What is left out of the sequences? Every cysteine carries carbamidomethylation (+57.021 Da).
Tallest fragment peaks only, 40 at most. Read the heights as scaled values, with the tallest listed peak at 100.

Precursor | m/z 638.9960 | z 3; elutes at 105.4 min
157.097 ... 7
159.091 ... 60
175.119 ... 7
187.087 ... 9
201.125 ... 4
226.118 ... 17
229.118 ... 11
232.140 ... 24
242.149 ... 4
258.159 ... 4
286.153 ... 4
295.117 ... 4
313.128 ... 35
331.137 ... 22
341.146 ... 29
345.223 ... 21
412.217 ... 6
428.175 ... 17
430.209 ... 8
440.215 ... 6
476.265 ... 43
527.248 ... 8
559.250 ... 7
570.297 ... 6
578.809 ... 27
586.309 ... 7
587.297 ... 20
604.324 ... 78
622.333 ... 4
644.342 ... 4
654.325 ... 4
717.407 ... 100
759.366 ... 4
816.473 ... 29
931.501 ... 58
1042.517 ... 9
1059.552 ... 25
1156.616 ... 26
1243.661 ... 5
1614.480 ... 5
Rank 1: GSWVELSPQDVLQMLGR - 99%
Monoisotopic mass: 1913.9669 Da
Bonds covered: 14 of 16
Protein: RNA helicase (SMACR_04342, A0A8S9A3V3)
Position in protein: 891-907
Residues the ladder does not order: G1-W3
Annotation: [(717.407, "y6"), (604.324, "y5"), (159.091, "W immonium"), (931.501, "y8"), (476.265, "y4"), (313.128, "b3-H2O"), (341.146, "int. PQD"), (816.473, "y7"), (578.809, "y10^2+"), (1156.616, "y10"), (1059.552, "y9"), (232.140, "y2"), (331.137, "b3"), (345.223, "y3"), (587.297, "y5-NH3"), (428.175, "int. SPQD"), (226.118, "int. PQ"), (229.118, "int. VE"), (430.209, "b4"), (175.119, "y1"), (559.250, "b5"), (570.297, "y10-NH3^2+"), (440.215, "int. PQDV"), (1243.661, "y11"), (759.366, "b7"), (258.159, "int. WV-CO"), (654.325, "b6-H2O"), (622.333, "y11^2+"), (242.149, "int. LQ"), (286.153, "int. WV"), (201.125, "int. LS")]

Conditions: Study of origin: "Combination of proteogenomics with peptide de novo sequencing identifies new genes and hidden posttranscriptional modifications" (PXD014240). The analysed material came from Sordaria macrospora. Sample details: strain: R19027 (wild type); genotype: wild type; genome: PRJNA391581; material: mycelium; time: 7 days; medium: BMM liquid medium; method: trypsin digestion, pH 8. Protease used: trypsin.